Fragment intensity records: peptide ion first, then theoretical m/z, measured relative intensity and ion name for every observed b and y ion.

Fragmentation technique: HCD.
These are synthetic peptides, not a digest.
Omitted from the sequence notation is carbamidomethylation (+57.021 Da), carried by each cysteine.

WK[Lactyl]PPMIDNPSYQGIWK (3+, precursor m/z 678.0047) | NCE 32
{147.113, 20.7} y_1
{291.158, 11.2} b_4^2
{333.192, 33.7} y_2
{387.203, 61.8} b_2
{397.713, 5.4} y_6^2
{446.276, 19.5} y_3
{484.255, 7.8} b_3
{489.756, 5.0} y_8^2
{503.298, 27.2} y_4
{581.308, 9.7} b_4
{604.291, 4.3} y_10^2
{631.356, 8.5} y_5
{712.349, 43.4} b_5
{774.879, 9.3} y_13^2
{794.420, 14.1} y_6
{825.433, 7.8} b_6
{881.452, 22.6} y_7
{923.464, 5.1} y_15^2
{978.504, 100.0} y_8
{1054.503, 3.7} b_8
{1092.547, 16.3} y_9
{1207.574, 10.2} y_10

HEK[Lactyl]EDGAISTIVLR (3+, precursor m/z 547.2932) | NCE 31
{175.119, 45.5} y_1
{250.681, 0.9} y_4^2
{267.109, 8.0} b_2
{288.203, 24.3} y_2
{298.637, 0.2} b_4^2
{344.721, 0.7} y_6^2
{356.151, 14.6} b_5^2
{384.662, 8.0} b_6^2
{387.271, 52.5} y_3
{420.180, 3.4} b_7^2
{467.225, 7.1} b_3
{500.355, 50.0} y_4
{520.238, 4.0} b_9^2
{596.267, 12.5} b_4
{601.403, 34.2} y_5
{688.435, 100.0} y_6
{711.294, 6.9} b_5
{733.380, 0.9} b_13^2
{768.316, 37.4} b_6
{801.519, 11.9} y_7
{839.353, 85.1} b_7
{872.556, 0.6} y_8
{929.578, 1.2} y_9
{952.437, 7.2} b_8
{1039.469, 1.9} b_9

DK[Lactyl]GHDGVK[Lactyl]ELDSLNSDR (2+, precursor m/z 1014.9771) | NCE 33
{175.119, 73.0} y_1
{316.150, 18.9} b_2
{491.221, 44.5} y_4
{491.235, 44.5} b_8^2
{510.231, 28.9} b_4
{625.258, 46.2} b_5
{682.279, 20.0} b_6
{691.337, 100.0} y_6
{781.348, 50.6} b_7
{806.364, 24.0} y_7
{828.895, 61.1} y_14^2
{857.406, 59.0} y_15^2
{919.448, 36.4} y_8
{957.464, 26.2} y_16^2
{981.464, 22.7} b_8
{1048.491, 47.0} y_9
{1110.506, 21.7} b_9
{1248.607, 93.0} y_10
{1338.617, 18.9} b_11
{1347.675, 22.7} y_11
{1404.697, 78.8} y_12
{1519.724, 81.3} y_13

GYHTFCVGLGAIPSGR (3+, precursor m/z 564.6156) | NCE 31
{175.119, 44.0} y_1
{208.616, 21.0} y_4^2
{232.140, 2.7} y_2
{265.158, 3.1} y_5^2
{319.172, 12.3} y_3
{329.188, 5.0} y_7^2
{358.151, 5.0} b_3
{416.225, 100.0} y_4
{459.199, 9.0} b_4
{461.697, 2.3} b_8^2
{463.775, 2.6} y_10^2
{518.239, 2.6} b_9^2
{529.309, 34.3} y_5
{546.750, 2.8} b_10^2
{600.346, 10.7} y_6
{606.267, 3.7} b_5
{617.324, 2.7} y_12^2
{657.368, 48.3} y_7
{687.337, 0.7} b_13^2
{759.364, 1.7} b_15^2
{766.298, 11.5} b_6
{770.452, 12.4} y_8
{827.473, 7.5} y_9
{865.366, 9.3} b_7
{922.388, 11.8} b_8
{926.542, 6.1} y_10
{1035.472, 0.8} b_9
{1092.493, 8.4} b_10
{1163.530, 9.9} b_11

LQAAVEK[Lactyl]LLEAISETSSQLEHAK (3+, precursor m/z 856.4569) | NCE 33
{147.113, 19.6} y_1
{218.150, 11.1} y_2
{242.150, 87.6} b_2
{299.171, 2.5} y_5^2
{313.187, 44.2} b_3
{355.209, 22.2} y_3
{363.201, 5.0} y_6^2
{384.224, 10.1} b_4
{406.729, 4.7} b_7^2
{463.271, 5.3} b_8^2
{483.293, 5.0} b_5
{484.251, 12.2} y_4
{519.813, 4.2} b_9^2
{584.335, 3.8} b_10^2
{597.336, 10.3} y_5
{608.794, 3.3} y_11^2
{725.394, 7.7} y_6
{784.432, 5.3} b_14^2
{812.426, 22.0} y_7
{812.451, 22.0} b_7
{821.918, 4.6} y_15^2
{878.460, 3.9} y_16^2
{899.458, 21.7} y_8
{925.535, 18.7} b_8
{978.518, 3.9} y_17^2
{1000.506, 39.4} y_9
{1038.619, 5.0} b_9
{1043.039, 6.6} y_18^2
{1129.548, 24.3} y_10
{1163.610, 9.0} y_21^2
{1167.662, 7.7} b_10
{1216.580, 100.0} y_11
{1238.699, 4.6} b_11
{1329.664, 40.7} y_12
{1400.702, 31.8} y_13
{1529.744, 26.7} y_14
{1642.828, 26.0} y_15
{1755.912, 7.7} y_16

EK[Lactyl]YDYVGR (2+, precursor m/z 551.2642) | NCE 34
{175.119, 24.1} y_1
{232.140, 24.8} y_2
{330.166, 10.5} b_2
{331.209, 14.2} y_3
{486.743, 2.8} y_7^2
{494.272, 47.9} y_4
{609.299, 51.0} y_5
{772.362, 100.0} y_6
{972.479, 2.7} y_7

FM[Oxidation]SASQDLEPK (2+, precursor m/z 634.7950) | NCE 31
{147.113, 33.4} y_1
{244.166, 100.0} y_2
{295.111, 36.4} b_2
{373.208, 10.2} y_3
{382.143, 14.4} b_3
{408.709, 1.0} y_7^2
{486.292, 14.9} y_4
{601.319, 13.6} y_5
{729.378, 11.0} y_6
{816.410, 32.7} y_7
{887.447, 15.1} y_8
{896.382, 0.7} b_8
{974.479, 72.8} y_9
{1025.424, 0.4} b_9
{1121.514, 5.8} y_10